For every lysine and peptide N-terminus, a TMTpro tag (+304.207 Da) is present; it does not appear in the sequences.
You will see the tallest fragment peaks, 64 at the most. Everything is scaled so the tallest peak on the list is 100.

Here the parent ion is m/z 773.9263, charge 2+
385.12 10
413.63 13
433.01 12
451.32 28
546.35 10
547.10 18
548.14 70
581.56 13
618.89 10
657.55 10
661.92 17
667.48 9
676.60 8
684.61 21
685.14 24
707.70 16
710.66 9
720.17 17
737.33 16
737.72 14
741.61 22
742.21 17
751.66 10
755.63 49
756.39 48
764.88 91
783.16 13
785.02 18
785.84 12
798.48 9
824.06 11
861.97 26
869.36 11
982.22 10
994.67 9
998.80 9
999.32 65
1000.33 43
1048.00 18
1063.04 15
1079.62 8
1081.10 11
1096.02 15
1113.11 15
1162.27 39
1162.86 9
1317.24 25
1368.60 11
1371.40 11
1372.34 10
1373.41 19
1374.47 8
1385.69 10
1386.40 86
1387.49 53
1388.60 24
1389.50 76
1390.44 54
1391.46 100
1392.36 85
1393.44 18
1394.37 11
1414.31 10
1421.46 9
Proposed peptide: QDNSLSNVPLR [99%]
Chemical formula: C59[13C]7H112N18[15N]2O22
Mass error: -3.6 ppm
Explained intensity: 24%
Observed mass: 1545.838 Da
Cleavage: one end was not made by the enzyme
Order not shown by the fragments: S6-V8, P9-R11
Ion assignments:
385.12 10 y3
413.63 13 ?
433.01 12 b1
451.32 28 ?
546.35 10 ?
547.10 18 ?
548.14 70 b2
581.56 13 ?
618.89 10 ?
657.55 10 ?
661.92 17 b3
667.48 9 ?
676.60 8 ?
684.61 21 ?
685.14 24 y6
707.70 16 ?
710.66 9 ?
720.17 17 ?
737.33 16 ?
737.72 14 ?
741.61 22 ?
742.21 17 ?
751.66 10 ?
755.63 49 ?
756.39 48 ?
764.88 91 precursor-H2O^2
783.16 13 ?
785.02 18 ?
785.84 12 ?
798.48 9 y7
824.06 11 ?
861.97 26 ?
869.36 11 ?
982.22 10 ?
994.67 9 ?
998.80 9 ?
999.32 65 y9
1000.33 43 y9 M+1
1048.00 18 ?
1063.04 15 ?
1079.62 8 ?
1081.10 11 ?
1096.02 15 ?
1113.11 15 ?
1162.27 39 b8
1162.86 9 ?
1317.24 25 ?
1368.60 11 ?
1371.40 11 ?
1372.34 10 ?
1373.41 19 ?
1374.47 8 ?
1385.69 10 ?
1386.40 86 ?
1387.49 53 ?
1388.60 24 ?
1389.50 76 ?
1390.44 54 ?
1391.46 100 ?
1392.36 85 ?
1393.44 18 ?
1394.37 11 ?
1414.31 10 ?
1421.46 9 ?

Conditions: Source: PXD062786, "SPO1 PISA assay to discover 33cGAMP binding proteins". Organism: Bacillus phage SPO1. Infected lysate plus ligand (200 µM) heated 48–58 °C; soluble fraction reduced, alkylated, precipitated, trypsin/LysC digested, TMTpro 16-plex labelled, pooled, high-pH fractionated (6); Orbitrap Eclipse with FAIMS, 180-min nanoLC, SPS-MS3 quantification. Experimental condition: material: phage-infected cell lysate; extract: soluble protein after heat treatment (PISA); multiplexed conditions: buffer control, 3′3′-cGAMP 200 µM, 3′3′-cGG 200 µM; heat gradient 48–58 °C. Digestion: trypsin. Which instrument and fragmentation? Orbitrap Eclipse and CID. Fragments were measured at unit resolution, so match them within 0.5 m/z.